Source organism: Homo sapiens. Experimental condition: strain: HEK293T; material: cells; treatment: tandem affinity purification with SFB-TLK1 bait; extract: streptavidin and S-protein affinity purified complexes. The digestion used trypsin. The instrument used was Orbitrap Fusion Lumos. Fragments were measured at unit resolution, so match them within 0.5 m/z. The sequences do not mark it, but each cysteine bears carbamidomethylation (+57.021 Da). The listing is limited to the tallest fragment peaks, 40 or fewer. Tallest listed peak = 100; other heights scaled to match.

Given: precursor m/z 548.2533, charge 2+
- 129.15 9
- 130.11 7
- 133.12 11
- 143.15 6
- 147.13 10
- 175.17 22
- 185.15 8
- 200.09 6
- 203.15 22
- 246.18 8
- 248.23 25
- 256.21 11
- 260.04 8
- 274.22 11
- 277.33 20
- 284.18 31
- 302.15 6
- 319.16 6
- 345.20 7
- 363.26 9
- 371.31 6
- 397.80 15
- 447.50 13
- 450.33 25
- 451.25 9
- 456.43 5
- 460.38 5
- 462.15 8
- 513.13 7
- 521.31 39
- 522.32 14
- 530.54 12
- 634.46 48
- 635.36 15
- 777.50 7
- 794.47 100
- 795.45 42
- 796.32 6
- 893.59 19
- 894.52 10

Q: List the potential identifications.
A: DSVCLASDTK - 99%

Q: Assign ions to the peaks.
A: y1 at 147.13 | y2 at 248.23 | y3 at 363.26 | y4 at 450.33 | y5 at 521.31 | y6 at 634.46 | y7 at 794.47 | y7++ at 397.80 | y8 at 893.59 | y8++ at 447.50 | b2 at 203.15 | b3 at 302.15 | b4 at 462.15 | y1-H2O at 129.15 | y3-H2O at 345.20 | y7-NH3 at 777.50 | b2-H2O at 185.15 | b3-H2O at 284.18 | a2 at 175.17 | a3 at 274.22 | y4 isotope at 451.25 | y5 isotope at 522.32 | y6 isotope at 635.36 | y7 isotope at 795.45 | y8 isotope at 894.52

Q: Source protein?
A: Partner and localizer of BRCA2 (PALB2, Q86YC2), residues 765 to 774.

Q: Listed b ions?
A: b2, b3 and b4.

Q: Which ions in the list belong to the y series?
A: y1, y2, y3, y4, y5, y6, y7 and y8.